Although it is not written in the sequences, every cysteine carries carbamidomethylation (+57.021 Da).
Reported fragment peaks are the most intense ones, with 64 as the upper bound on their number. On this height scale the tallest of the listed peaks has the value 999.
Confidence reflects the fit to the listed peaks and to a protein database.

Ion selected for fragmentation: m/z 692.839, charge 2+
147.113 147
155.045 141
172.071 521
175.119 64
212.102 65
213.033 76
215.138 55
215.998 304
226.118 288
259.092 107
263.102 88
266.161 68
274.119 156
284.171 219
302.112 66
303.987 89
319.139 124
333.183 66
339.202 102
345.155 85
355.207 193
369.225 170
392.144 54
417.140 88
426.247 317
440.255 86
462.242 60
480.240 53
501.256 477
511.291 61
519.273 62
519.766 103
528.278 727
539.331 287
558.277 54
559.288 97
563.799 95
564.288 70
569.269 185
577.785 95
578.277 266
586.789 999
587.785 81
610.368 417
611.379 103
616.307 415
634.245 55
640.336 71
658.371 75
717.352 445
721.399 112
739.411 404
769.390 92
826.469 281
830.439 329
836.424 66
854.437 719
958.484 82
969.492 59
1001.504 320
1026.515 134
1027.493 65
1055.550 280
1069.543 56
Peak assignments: 175.119 is y1 +R | 333.183 is y3 +TG | 559.288 is y5 +PE | 616.307 is y6 +G | 717.352 is y7 +T | 830.439 is y8 +L | 958.484 is y9 +Q | 1055.550 is y10 +P | 528.278 is y10^2 | 563.799 is y11^2 +A | 259.092 is b2 +EE | 519.273 is y10-H2O^2 | 519.766 is y10-NH3^2 | 339.202 is int(PQL)
Assignment: EEAPQLTGPETGR
Confidence in the match: near certain
Also possible: nothing close
Calculated monoisotopic mass: 1383.6630 Da; Intensity explained: 25%; Bond coverage: 9 of 12; From protein: Proline rich coiled-coil 2A (PRRC2A, E1BAF6); Residues: 891-903; Measured neutral mass: 1383.663 Da; Order not fixed by the main ion series: P9-E10, T11-G12

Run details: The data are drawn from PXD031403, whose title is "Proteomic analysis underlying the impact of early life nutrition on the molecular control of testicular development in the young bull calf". The biological source of the sample is Bos taurus. Conditions of this sample: material: testes parenchyma. The proteins underwent trypsin digestion. Instrument and fragmentation method: Q Exactive, HCD.